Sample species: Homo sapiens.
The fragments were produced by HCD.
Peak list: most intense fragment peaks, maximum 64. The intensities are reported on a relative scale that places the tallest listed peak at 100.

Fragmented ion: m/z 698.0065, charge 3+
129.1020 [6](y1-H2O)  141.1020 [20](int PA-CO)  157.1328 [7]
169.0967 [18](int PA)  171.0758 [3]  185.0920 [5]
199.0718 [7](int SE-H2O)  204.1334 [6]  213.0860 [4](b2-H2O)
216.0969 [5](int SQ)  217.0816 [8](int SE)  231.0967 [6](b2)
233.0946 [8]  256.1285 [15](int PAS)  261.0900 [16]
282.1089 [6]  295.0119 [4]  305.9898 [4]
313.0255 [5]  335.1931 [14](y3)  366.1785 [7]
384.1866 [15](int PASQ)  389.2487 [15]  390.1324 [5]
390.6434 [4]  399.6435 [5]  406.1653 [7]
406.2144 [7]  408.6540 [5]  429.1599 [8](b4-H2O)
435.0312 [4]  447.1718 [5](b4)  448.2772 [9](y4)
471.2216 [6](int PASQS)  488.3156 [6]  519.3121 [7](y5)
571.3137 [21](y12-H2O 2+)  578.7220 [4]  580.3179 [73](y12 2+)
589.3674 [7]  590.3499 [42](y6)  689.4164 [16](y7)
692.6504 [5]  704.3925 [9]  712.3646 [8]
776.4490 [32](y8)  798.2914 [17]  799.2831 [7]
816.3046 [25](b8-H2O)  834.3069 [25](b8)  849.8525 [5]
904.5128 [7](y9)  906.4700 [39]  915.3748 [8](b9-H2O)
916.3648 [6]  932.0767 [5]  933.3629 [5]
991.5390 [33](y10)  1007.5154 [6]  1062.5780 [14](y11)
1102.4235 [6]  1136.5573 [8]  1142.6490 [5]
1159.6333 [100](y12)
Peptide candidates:
#1 ETSEEGNSVPASQSVAALTSK	0.99
Mods: none | Monoisotopic mass: 2090.9968 Da | Error: +0.4 ppm | Protein match: BRCA1-A complex subunit RAP80 (UIMC1, Q96RL1) | Organism: Homo sapiens | Observed mass: 2090.998 Da | Stretches of unproven order: E1-T2, S3-E4, E5-S8, T19-K21